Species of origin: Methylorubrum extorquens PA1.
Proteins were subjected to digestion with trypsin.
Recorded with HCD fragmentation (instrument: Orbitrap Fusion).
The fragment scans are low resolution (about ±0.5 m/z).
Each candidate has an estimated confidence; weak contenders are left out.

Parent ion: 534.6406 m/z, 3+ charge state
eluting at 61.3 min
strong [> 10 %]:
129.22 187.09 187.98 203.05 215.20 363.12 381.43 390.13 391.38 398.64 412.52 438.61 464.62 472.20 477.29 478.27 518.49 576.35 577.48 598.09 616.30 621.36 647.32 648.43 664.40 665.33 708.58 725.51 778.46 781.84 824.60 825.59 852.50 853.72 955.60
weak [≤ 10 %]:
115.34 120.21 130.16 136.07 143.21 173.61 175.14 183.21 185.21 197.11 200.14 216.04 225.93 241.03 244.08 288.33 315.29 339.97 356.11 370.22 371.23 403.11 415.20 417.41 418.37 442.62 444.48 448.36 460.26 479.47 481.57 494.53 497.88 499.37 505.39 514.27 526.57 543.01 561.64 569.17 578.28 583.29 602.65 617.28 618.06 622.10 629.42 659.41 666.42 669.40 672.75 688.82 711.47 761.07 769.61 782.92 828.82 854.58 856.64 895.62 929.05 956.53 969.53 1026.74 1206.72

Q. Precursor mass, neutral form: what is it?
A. The neutral mass is 1600.900 Da, from (m/z − 1.00728) × 3.

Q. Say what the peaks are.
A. y(1) at 175.14, y(5) at 477.29, y(6) at 576.35, y(7) at 647.32, y(8) at 778.46, b(7) at 725.51, b(8) at 824.60, b(9) at 955.60, b(10) at 1026.74, y(5)-NH3 at 460.26, y(7)-H2O at 629.42, b(12)-H2O++ at 598.09, y(4) or y(8)++ at 390.13, y(6) M+1 at 577.48, y(7) M+1 at 648.43, b(8) M+1 at 825.59, b(9) M+1 at 956.53

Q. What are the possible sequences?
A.
1) LLKEVAAVMAVSGGTR	99%